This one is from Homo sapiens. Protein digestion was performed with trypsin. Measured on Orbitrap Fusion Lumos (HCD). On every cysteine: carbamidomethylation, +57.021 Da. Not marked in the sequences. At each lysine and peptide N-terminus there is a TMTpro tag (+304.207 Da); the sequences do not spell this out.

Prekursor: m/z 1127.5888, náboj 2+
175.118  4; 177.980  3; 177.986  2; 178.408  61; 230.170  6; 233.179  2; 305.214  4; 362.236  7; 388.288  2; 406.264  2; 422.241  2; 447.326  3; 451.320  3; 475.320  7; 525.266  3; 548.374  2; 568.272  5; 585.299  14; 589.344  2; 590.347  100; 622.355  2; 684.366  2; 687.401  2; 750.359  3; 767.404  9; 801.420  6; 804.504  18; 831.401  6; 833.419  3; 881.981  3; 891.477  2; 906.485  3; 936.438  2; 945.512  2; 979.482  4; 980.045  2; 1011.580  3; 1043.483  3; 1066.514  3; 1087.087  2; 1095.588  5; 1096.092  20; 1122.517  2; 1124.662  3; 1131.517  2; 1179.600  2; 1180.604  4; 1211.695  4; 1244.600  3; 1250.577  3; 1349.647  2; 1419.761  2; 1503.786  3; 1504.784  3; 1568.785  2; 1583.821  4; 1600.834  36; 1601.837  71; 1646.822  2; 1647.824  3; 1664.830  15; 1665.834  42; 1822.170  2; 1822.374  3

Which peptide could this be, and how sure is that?
GIDPPQVLSPDM[+15.9949]VPPSER, 0.99

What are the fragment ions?
mz,ion
175.118,y1 +R
585.299,y5
684.366,y6 +V
831.401,y7 +M[+15.9949]
1043.483,y9 +PD
1664.830,y15
362.236,b1 +G
475.320,b2 +I
590.347,b3 +D
687.401,b4 +P
1011.580,b7 +PQV
1124.662,b8 +L
1211.695,b9 +S
568.272,y5-NH3
767.404,y7-CH4SO
979.482,y9-CH4SO
1066.514,y10-CH4SO
1179.600,y11-CH4SO
1503.786,y14-CH4SO
1600.834,y15-CH4SO
1646.822,y15-H2O
447.326,a2
1095.588,prec-CH4SO^2
422.241,PPQV internal
622.355,PPQVLS internal
305.214,cleaved tag
1504.784,y14-CH4SO iso1
1647.824,y15-H2O iso1

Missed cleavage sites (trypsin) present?
No, none.

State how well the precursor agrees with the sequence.
A theoretical m/z of 1127.5891 puts the error at -0.2 ppm.